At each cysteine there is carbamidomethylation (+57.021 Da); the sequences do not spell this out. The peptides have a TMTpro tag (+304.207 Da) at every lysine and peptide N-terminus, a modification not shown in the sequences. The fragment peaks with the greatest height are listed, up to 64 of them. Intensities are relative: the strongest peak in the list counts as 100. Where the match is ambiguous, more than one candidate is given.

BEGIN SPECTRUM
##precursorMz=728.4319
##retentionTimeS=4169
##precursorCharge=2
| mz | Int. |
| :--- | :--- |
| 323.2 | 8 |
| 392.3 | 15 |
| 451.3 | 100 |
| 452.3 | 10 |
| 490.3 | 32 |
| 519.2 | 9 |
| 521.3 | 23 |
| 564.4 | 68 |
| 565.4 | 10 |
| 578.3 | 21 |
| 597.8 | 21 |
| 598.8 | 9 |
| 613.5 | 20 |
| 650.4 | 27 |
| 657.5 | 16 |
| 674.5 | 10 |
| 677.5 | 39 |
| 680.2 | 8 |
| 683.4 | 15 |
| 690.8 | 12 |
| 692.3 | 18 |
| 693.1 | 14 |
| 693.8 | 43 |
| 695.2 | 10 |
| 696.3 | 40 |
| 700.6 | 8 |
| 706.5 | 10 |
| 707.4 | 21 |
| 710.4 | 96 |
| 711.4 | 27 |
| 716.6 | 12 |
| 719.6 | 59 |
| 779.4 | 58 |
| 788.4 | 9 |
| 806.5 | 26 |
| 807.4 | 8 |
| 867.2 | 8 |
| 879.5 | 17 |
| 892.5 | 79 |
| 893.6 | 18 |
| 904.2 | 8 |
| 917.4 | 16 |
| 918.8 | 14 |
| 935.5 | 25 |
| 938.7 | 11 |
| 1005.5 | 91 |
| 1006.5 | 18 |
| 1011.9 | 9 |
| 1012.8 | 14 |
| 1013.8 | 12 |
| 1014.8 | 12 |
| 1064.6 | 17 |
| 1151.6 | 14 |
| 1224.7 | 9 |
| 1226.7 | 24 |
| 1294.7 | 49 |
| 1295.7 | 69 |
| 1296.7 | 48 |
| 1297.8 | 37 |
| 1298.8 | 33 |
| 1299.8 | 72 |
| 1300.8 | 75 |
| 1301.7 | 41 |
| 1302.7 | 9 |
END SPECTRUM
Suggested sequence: ESELEIK
Confidence: possible
Other possibilities: SEELEIK (unlikely)
Peak annotations, assuming the first: y1+ 451.3, y1+ 13C 452.3, b2+ 521.3, y2+ 564.4, y2+ 13C 565.4, b3+ 650.4, precursor-H2O++ 719.6, y4+ 806.5, y4+ 13C 807.4, b5+ 892.5, b5+ 13C 893.6, y5+ 935.5, b6+ 1005.5, b6+ 13C 1006.5

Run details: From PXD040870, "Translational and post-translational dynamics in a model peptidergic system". This one is from Rattus norvegicus. Recorded for this sample: strain: Sprague Dawley; material: supraoptic nucleus (neuronal cell bodies); group: treatments mixed within TMT plex: control and 48 h water deprivation; fraction: 13. Peptides were generated by digestion with trypsin. The instrument in this experiment was Orbitrap Fusion Lumos; ions were fragmented by CID. Fragments were measured at unit resolution, so match them within 0.5 m/z.